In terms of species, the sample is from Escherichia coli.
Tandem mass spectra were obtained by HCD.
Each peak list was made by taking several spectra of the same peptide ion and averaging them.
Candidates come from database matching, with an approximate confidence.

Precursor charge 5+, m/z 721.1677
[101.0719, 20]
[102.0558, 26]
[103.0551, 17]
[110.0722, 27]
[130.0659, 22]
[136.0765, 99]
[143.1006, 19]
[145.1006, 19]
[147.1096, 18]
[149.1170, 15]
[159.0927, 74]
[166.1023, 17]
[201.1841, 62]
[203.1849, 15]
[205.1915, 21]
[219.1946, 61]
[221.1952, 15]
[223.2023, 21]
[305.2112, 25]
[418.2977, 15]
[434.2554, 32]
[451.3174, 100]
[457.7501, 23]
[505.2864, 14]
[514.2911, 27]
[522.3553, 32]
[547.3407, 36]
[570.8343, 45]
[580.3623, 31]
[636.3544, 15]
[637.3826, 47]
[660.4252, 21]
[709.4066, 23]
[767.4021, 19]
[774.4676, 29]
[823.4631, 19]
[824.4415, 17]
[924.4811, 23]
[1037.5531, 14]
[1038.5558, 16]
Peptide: [iTRAQ8plex]-ELLNFTLLSDEDHQVC[Carbamidomethyl]EQFGVWGEK[iTRAQ8plex]
Posterior probability: 90%
Could also be: none in contention
Modifications: an iTRAQ 8-plex tag on the N-terminus, carbamidomethylation on C16 and an iTRAQ 8-plex tag on K25
Molecular formula: C147[13C]14H245N39[15N]2O50S
Cleavages seen: 8 of 24
Protein match: Peroxiredoxin Bcp (bcp, P0AE52)
Protein positions: 85-109
Taxon: Escherichia coli
Order taken from the database: F5-V21
Assigned peaks:
[101.0719, 20] <Q immonium>
[102.0558, 26] <E immonium>
[103.0551, 17] <unassigned>
[110.0722, 27] <H immonium>
[130.0659, 22] <unassigned>
[136.0765, 99] <unassigned>
[143.1006, 19] <unassigned>
[145.1006, 19] <unassigned>
[147.1096, 18] <unassigned>
[149.1170, 15] <unassigned>
[159.0927, 74] <W immonium>
[166.1023, 17] <unassigned>
[201.1841, 62] <unassigned>
[203.1849, 15] <unassigned>
[205.1915, 21] <unassigned>
[219.1946, 61] <unassigned>
[221.1952, 15] <unassigned>
[223.2023, 21] <unassigned>
[305.2112, 25] <tag ion>
[418.2977, 15] <unassigned>
[434.2554, 32] <b1>
[451.3174, 100] <y1>
[457.7501, 23] <unassigned>
[505.2864, 14] <unassigned>
[514.2911, 27] <unassigned>
[522.3553, 32] <unassigned>
[547.3407, 36] <b2>
[570.8343, 45] <unassigned>
[580.3623, 31] <y2>
[636.3544, 15] <unassigned>
[637.3826, 47] <y3>
[660.4252, 21] <b3>
[709.4066, 23] <unassigned>
[767.4021, 19] <unassigned>
[774.4676, 29] <b4>
[823.4631, 19] <y4>
[824.4415, 17] <unassigned>
[924.4811, 23] <unassigned>
[1037.5531, 14] <unassigned>
[1038.5558, 16] <unassigned>